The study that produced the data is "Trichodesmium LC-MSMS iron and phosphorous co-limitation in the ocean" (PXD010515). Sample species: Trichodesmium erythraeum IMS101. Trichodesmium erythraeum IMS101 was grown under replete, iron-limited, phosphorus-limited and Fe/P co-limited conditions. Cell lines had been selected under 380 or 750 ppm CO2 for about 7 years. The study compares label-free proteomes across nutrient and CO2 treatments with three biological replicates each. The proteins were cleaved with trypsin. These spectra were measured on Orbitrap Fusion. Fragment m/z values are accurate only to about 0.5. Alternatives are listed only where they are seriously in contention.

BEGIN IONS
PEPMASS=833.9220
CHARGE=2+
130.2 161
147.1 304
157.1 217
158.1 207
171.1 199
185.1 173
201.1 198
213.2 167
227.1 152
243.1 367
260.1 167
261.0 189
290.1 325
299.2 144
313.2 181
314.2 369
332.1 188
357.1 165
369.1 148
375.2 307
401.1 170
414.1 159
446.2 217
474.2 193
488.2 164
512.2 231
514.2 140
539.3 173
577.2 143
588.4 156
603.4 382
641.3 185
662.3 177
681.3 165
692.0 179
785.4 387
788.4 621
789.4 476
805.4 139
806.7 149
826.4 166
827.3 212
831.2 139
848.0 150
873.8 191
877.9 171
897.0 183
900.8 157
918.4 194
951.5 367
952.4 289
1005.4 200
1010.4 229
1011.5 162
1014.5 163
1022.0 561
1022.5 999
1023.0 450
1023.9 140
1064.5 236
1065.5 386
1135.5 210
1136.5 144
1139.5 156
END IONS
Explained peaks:
y1+: 147.1
b2+: 243.1
y2+: 260.1
b3+: 314.2
a4+ or y3-H2O+: 357.1
y3+: 375.2
y4+: 488.2
b5-H2O+: 514.2
y5+: 603.4
y7+: 788.4
b9-H2O+: 918.4
y8+: 951.5
y9+ or b10+: 1064.5
y10+: 1135.5
y10+ M+1: 1136.5
Best hit: LEAAM[Oxidation]ALYGQDIDIK, 99%
Modified residues: oxidation on M5; Molecular formula: C73H119N17O25S; Calculated mass: 1665.8284 Da; Mass error: +0.6 ppm; Matched intensity: 27%; Cleavages seen: 10 of 14; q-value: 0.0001; Neutral mass: 1665.829 Da; Order not fixed by the main ion series: L1-E2, A4-M5, A6-L7, G9-Q10